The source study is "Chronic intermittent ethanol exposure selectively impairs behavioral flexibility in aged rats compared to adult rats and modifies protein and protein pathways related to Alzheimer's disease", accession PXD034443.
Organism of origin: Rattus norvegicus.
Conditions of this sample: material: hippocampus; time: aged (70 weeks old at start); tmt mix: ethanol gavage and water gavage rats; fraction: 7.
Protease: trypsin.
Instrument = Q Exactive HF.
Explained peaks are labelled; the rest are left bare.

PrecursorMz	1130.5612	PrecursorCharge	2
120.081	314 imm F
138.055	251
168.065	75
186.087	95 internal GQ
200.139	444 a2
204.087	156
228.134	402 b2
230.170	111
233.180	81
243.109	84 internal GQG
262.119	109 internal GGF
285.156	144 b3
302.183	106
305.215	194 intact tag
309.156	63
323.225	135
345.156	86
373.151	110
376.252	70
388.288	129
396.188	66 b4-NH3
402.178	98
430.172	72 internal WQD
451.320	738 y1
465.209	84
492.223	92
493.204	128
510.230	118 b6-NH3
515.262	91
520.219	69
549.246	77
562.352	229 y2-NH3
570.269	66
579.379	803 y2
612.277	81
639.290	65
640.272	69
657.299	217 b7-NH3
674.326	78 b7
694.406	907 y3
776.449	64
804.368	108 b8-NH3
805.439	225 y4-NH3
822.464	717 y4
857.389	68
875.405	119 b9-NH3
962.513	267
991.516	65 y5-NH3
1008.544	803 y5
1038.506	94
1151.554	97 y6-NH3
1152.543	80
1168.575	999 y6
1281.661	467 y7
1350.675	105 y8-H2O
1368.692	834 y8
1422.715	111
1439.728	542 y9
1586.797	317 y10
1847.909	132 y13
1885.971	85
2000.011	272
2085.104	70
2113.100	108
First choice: NLGQGGFFASLC(+57.02)WQDQK(+304.21) 0.99
Modifications: carbamidomethylation on C12 and a TMTpro tag on K17; Chemical formula: C95[13C]7H151N25[15N]2O29S; Theoretical neutral mass: 2259.1067 Da; Precursor error: +0.5 ppm; Intensity explained: 75%; Bonds covered: 13 of 16; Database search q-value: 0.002; Source protein: Auxilin (Dnajc6, A0A8I6AMT9); Location: 474-490; Neutral mass: 2259.108 Da; Order not shown by the fragments: N1-L2, G5-F7